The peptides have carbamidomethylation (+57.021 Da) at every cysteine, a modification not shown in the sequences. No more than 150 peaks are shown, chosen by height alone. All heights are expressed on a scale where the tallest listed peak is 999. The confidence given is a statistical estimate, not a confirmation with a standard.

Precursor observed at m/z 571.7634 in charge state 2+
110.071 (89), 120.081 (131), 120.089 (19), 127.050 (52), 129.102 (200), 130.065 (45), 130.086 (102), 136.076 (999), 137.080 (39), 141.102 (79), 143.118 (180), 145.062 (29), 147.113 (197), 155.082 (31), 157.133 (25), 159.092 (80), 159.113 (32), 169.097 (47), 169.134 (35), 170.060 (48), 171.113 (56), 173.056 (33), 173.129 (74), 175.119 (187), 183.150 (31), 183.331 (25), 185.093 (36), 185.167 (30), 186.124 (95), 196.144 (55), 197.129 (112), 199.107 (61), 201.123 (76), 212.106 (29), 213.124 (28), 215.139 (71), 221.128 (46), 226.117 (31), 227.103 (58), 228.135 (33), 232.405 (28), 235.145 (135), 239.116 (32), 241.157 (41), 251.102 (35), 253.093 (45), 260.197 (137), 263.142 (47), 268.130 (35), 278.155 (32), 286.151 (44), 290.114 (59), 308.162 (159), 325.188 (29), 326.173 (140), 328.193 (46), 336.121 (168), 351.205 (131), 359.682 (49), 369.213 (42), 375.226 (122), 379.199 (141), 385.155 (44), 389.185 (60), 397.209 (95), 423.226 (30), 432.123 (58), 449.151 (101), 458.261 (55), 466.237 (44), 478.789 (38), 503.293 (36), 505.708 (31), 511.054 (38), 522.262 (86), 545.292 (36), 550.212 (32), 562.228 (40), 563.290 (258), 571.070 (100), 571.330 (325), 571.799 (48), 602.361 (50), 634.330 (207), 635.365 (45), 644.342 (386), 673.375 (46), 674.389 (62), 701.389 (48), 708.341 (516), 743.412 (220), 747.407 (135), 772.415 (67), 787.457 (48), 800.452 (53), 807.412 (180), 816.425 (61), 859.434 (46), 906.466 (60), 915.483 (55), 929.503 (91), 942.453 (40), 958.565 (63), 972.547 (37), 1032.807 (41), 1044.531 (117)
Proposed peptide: GDYVWM[Oxidation]DLK
Estimated confidence: confident
Runners-up: n/a
PTMs: oxidation on M6
Elemental formula: C52H75N11O16S
Mass error: +0.7 ppm
Bonds covered: 7 of 8
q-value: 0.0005
Protein match: Unconventional myosin-VIIa (Myo7a, P97479)
Taxon: Mus musculus
Precursor neutral mass: 1141.512 Da
Order not shown by the fragments: G1-D2
Marked peaks:
  136.076 imm Y
  708.341 y5
  644.342 y5-CH4SO
  743.412 y6-CH4SO
  129.102 y1-H2O
  147.113 y1
  807.412 y6
  336.121 b3
  260.197 y2
  375.226 y3
  130.086 y1-NH3
  449.151 WM[Oxidation]D internal
  522.262 y4
  159.092 imm W
  458.261 y4-CH4SO
  137.080 imm Y 13C
  173.056 b2
  145.062 a2

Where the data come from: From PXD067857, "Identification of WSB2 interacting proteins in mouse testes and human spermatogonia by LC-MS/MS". Species listed for the study: Homo sapiens and Mus musculus. Conditions of this sample: material: testis lysate; treatment: control IgG pull-down. Digestion enzyme: trypsin. The spectra were recorded on Orbitrap Fusion Lumos. Processing: isotope clusters collapsed and converted to charge 1; other peaks left as measured.